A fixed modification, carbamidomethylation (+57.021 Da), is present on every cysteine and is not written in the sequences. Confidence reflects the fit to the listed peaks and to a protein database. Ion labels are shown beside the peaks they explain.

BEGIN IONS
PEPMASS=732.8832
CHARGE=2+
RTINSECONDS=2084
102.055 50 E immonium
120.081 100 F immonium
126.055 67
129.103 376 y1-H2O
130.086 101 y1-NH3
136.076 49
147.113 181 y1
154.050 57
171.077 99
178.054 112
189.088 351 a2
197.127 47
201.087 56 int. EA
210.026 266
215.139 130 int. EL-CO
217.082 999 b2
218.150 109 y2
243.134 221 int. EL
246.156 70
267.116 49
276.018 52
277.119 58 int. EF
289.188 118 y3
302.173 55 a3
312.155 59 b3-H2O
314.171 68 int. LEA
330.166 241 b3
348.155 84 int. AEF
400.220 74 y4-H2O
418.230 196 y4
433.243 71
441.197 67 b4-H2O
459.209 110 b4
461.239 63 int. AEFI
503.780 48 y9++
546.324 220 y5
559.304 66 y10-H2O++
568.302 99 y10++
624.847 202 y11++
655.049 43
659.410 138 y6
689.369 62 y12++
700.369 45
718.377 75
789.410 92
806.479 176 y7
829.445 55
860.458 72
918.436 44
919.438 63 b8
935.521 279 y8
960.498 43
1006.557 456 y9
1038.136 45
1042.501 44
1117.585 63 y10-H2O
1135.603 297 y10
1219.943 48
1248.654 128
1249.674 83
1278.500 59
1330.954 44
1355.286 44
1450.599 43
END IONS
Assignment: SELEAEFIKEAAK
Estimated probability: 0.99
PTMs: none; Bond coverage: 12 of 12

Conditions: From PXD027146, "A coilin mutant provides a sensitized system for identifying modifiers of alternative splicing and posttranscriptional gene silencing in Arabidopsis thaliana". The specimen is from Arabidopsis thaliana. Proteolytic enzyme: trypsin. Instrument and fragmentation method: Q Exactive, HCD.